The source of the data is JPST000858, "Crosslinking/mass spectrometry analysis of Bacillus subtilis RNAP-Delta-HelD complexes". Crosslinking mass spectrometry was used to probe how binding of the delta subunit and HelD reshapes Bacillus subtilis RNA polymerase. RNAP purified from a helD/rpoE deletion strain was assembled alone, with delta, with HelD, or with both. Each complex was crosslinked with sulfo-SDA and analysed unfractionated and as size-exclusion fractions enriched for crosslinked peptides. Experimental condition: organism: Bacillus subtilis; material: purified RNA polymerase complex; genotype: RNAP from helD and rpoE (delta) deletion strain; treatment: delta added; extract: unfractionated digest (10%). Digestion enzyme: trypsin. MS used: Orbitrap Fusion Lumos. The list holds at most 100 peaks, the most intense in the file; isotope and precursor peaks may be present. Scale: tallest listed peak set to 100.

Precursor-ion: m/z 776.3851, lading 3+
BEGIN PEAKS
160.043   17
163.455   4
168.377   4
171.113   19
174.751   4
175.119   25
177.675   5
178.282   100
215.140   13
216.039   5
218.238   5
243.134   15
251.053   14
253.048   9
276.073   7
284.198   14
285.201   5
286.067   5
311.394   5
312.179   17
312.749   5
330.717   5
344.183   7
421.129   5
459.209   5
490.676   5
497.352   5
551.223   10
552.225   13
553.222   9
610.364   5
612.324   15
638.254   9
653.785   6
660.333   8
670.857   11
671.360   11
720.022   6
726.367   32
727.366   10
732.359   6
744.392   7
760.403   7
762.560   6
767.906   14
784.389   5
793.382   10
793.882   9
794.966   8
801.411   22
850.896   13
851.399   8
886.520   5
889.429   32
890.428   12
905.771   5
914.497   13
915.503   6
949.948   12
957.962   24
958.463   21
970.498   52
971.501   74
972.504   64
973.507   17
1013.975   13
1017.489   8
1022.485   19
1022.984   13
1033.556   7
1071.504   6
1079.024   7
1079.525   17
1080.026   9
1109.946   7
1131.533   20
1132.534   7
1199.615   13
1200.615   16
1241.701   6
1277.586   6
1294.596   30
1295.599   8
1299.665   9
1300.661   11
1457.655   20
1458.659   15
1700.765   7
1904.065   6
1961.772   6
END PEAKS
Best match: AVIETLDKYYNQYNSNVHR - confident
Elemental formula: C103H155N29O33; Monoisotopic mass: 2326.1342 Da; Precursor error: -0.3 ppm; Share of listed intensity explained: 40%; Bonds covered: 14 of 18; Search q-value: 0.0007; Measured neutral mass: 2326.133 Da
Peak annotations: 171.113: b2, 175.119: y1, 284.198: b3, 285.201: b3 isotope, 312.179: y2, 344.183: int IET, 459.209: int ETLD, 612.324: y5, 726.367: y6, 727.366: y6 isotope, 793.382: y12++, 793.882: y12++ isotope, 850.896: y13++, 851.399: y13++ isotope, 889.429: y7, 890.428: y7 isotope, 949.948: b16-H2O++, 957.962: y15++, 958.463: y15++ isotope, 1013.975: y16-NH3++, 1017.489: y8, 1022.485: y16++, 1022.984: y16++ isotope, 1033.556: b9, 1079.024: y17++, 1079.525: y17++ isotope, 1080.026: y17++ 2nd isotope, 1131.533: y9, 1132.534: y9 isotope, 1294.596: y10, 1295.599: y10 isotope, 1457.655: y11, 1458.659: y11 isotope